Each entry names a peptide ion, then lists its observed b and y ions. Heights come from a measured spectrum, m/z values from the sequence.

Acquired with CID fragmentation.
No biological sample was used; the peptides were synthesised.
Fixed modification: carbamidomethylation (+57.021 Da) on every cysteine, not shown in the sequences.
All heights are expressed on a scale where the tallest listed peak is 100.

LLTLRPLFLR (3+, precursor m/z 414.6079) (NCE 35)
175.119 1 y1
218.139 1 y3(2+)
227.175 11 b2
288.203 1 y2
299.208 1 b5(2+)
323.208 1 y5(2+)
328.223 1 b3
347.734 1 b6(2+)
401.258 1 y6(2+)
404.276 1 b7(2+)
435.271 1 y3
441.307 1 b4
457.800 4 y7(2+)
477.810 1 b8(2+)
508.324 100 y8(2+)
534.352 1 b9(2+)
548.355 1 y4
564.866 6 y9(2+)
597.408 1 b5
645.408 1 y5
694.461 1 b6
954.614 1 b8

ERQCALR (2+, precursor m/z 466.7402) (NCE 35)
175.119 2 y1
260.139 1 y4(2+)
286.151 100 b2
288.203 2 y2
324.168 1 y5(2+)
359.240 1 y3
402.219 6 y6(2+)
414.210 2 b3
519.271 1 y4
574.240 1 b4
647.329 44 y5
758.361 1 b6
803.430 1 y6

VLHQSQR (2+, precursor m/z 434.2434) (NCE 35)
175.119 5 y1
213.160 4 b2
239.642 1 b4(2+)
283.158 1 b5(2+)
303.178 2 y2
328.167 100 y5(2+)
347.188 1 b6(2+)
350.219 13 b3
384.709 15 y6(2+)
390.210 12 y3
478.277 4 b4
518.268 19 y4
565.309 1 b5
655.327 17 y5
693.368 3 b6
768.411 1 y6

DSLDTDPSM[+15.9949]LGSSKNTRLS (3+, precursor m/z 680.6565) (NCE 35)
203.066 2 b2
219.134 1 y2
238.645 1 y4(2+)
316.150 3 b3
375.235 1 y3
403.230 1 y7(2+)
431.177 8 b4
446.746 1 y8(2+)
475.257 2 y9(2+)
476.283 1 y4
532.225 10 b5
590.326 2 y5
605.316 3 y11(2+)
647.252 10 b6
648.832 5 y12(2+)
697.359 64 y13(2+)
718.421 1 y6
744.305 1 b7
754.872 45 y14(2+)
805.396 70 y15(2+)
805.453 70 y7
831.337 2 b8
862.910 100 y16(2+)
892.485 1 y8
911.418 3 b17(2+)
919.452 22 y17(2+)
949.506 1 y9
967.960 2 b18(2+)
978.372 1 b9
1062.590 1 y10
1091.456 1 b10
1148.478 1 b11
1209.626 1 y11
1235.510 1 b12
1393.710 1 y13

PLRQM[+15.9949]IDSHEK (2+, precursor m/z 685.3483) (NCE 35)
211.144 1 b2
276.155 4 y2
308.140 1 y5(2+)
321.673 1 b5(2+)
367.245 7 b3
413.214 4 y3
438.200 1 y7(2+)
495.304 2 b4
500.246 90 y4
502.229 9 y8(2+)
547.774 20 b9(2+)
580.280 34 y9(2+)
612.296 100 b10(2+)
615.273 13 y5
636.822 15 y10(2+)
642.339 11 b5
755.423 7 b6
870.450 85 b7
875.393 2 y7
957.482 7 b8
1003.451 6 y8
1094.541 16 b9
1159.552 2 y9
1223.584 8 b10
1272.636 1 y10

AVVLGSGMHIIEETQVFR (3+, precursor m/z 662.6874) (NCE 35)
211.132 1 y3(2+)
270.181 9 b3
275.161 1 y4(2+)
322.187 9 y2
325.685 1 y5(2+)
383.265 9 b4
390.206 1 y6(2+)
421.256 9 y3
426.723 1 b9(2+)
440.287 4 b5
454.727 1 y7(2+)
483.265 3 b10(2+)
511.269 1 y8(2+)
527.319 2 b6
539.807 5 b11(2+)
549.314 8 y4
584.340 2 b7
604.329 10 b12(2+)
636.341 3 y10(2+)
650.362 8 y5
668.850 1 b13(2+)
701.861 2 y11(2+)
715.381 1 b8
719.374 12 b14(2+)
730.372 7 y12(2+)
773.888 14 y13(2+)
779.405 6 y6
783.403 18 b15(2+)
802.398 100 y14(2+)
832.937 32 b16(2+)
852.440 1 b9
858.941 48 y15(2+)
908.447 73 y7
908.475 73 y16(2+)
958.009 1 y17(2+)
965.524 5 b10
1021.531 1 y8
1078.608 4 b11
1134.615 1 y9
1207.650 1 b12
1271.674 1 y10
1336.693 1 b13
1402.715 1 y11
1437.741 1 b14

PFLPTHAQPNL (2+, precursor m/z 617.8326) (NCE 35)
245.128 25 b2
246.145 8 y2
340.180 1 y6(2+)
343.198 76 y3
347.190 1 b6(2+)
358.213 19 b3
390.704 1 y7(2+)
439.230 1 y8(2+)
446.737 4 b8(2+)
455.265 3 b4
471.256 20 y4
495.772 13 y9(2+)
542.293 14 y5
552.285 63 b10(2+)
556.313 2 b5
569.306 4 y10(2+)
679.352 2 y6
693.372 6 b6
764.409 10 b7
780.400 2 y7
877.453 49 y8
892.468 100 b8
989.520 2 b9
990.537 18 y9
1103.563 1 b10
1137.605 2 y10

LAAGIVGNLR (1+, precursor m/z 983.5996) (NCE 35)
288.203 11 y2
313.187 55 b4
402.246 12 y3
426.271 61 b5
459.267 60 y4
525.340 49 b6
558.336 32 y5
582.361 22 b7
671.420 32 y6
696.404 55 b8
728.441 74 y7
799.478 58 y8
809.488 100 b9
870.516 36 y9

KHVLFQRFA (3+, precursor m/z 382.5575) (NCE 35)
183.118 3 b3(2+)
197.116 2 y3(2+)
237.123 11 y2
239.660 17 b4(2+)
261.145 8 y4(2+)
266.161 9 b2
313.195 29 b5(2+)
334.679 61 y5(2+)
365.230 45 b3
377.224 1 b6(2+)
391.221 7 y6(2+)
393.224 35 y3
440.756 4 y7(2+)
455.275 5 b7(2+)
478.314 20 b4
509.285 8 y8(2+)
521.283 100 y4
528.809 17 b8(2+)
625.382 4 b5
668.352 49 y5
753.441 1 b6
781.436 2 y6
880.504 1 y7

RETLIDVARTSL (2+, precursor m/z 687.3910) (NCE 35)
219.134 1 y2
286.151 2 b2
320.182 1 y3
381.211 1 y7(2+)
387.199 1 b3
414.235 1 b7(2+)
437.753 1 y8(2+)
449.753 1 b8(2+)
476.283 1 y4
494.295 1 y9(2+)
500.283 3 b4
527.804 16 b9(2+)
547.320 4 y5
578.328 2 b10(2+)
609.340 1 y11(2+)
613.367 12 b5
646.388 98 y6
728.394 100 b6
761.415 5 y7
827.462 8 b7
874.499 3 y8
898.499 7 b8
987.583 3 y9
1054.600 1 b9
1088.631 7 y10
1155.648 1 b10
1217.674 5 y11
1242.680 1 b11

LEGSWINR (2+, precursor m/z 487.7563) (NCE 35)
175.119 2 y1
243.134 35 b2
289.162 10 y2
294.666 1 y4(2+)
300.155 3 b3
338.182 1 y5(2+)
366.693 1 y6(2+)
387.187 5 b4
402.246 14 y3
431.214 2 y7(2+)
573.267 5 b5
588.325 14 y4
675.357 5 y5
686.351 3 b6
732.379 100 y6
800.394 1 b7
861.421 5 y7

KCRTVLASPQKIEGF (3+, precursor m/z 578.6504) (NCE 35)
166.086 6 y1
223.108 13 y2
223.121 13 b3(2+)
273.644 1 b4(2+)
289.133 1 b2
297.168 1 y5(2+)
323.179 5 b5(2+)
352.150 5 y3
361.198 2 y6(2+)
379.721 15 b6(2+)
409.724 95 y7(2+)
415.239 20 b7(2+)
445.234 17 b3
453.240 14 y8(2+)
458.755 76 b8(2+)
465.234 5 y4
488.759 1 y9(2+)
507.282 6 b9(2+)
545.301 3 y10(2+)
546.282 3 b4
571.311 2 b10(2+)
593.329 11 y5
635.358 15 b11(2+)
645.350 9 b5
645.359 9 y12(2+)
691.900 35 b12(2+)
721.388 11 y6
723.409 5 y13(2+)
756.422 100 b13(2+)
758.434 12 b6
784.932 43 b14(2+)
803.424 71 y14(2+)
818.441 78 y7
829.471 21 b7
905.473 20 y8
916.503 21 b8
976.510 13 y9
1013.556 1 b9
1089.594 2 y10
1141.615 2 b10
1188.662 1 y11
1269.710 1 b11
1289.710 1 y12

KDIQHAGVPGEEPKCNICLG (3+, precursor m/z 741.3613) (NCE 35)
243.140 1 b4(2+)
244.129 1 b2
311.669 1 b5(2+)
347.188 1 b6(2+)
349.154 9 y3
357.213 1 b3
375.698 2 b7(2+)
425.233 34 b8(2+)
432.707 1 y7(2+)
462.238 1 y4
473.759 4 b9(2+)
481.233 5 y8(2+)
485.272 2 b4
502.270 2 b10(2+)
566.791 9 b11(2+)
576.281 2 y5
610.276 4 y10(2+)
622.331 8 b5
631.312 34 b12(2+)
638.787 10 y11(2+)
687.313 63 y12(2+)
693.368 6 b6
750.389 2 b7
765.358 1 y14(2+)
800.877 4 y15(2+)
823.901 3 b15(2+)
849.458 54 b8
864.407 1 y7
869.406 5 y16(2+)
880.923 8 b16(2+)
933.435 1 y17(2+)
937.465 92 b17(2+)
946.510 1 b9
961.459 16 y8
989.977 6 y18(2+)
1003.532 2 b10
1017.480 100 b18(2+)
1047.491 11 y19(2+)
1090.502 4 y9
1132.575 1 b11
1219.545 1 y10
1261.617 4 b12
1276.566 1 y11
1373.619 4 y12
1529.709 1 y14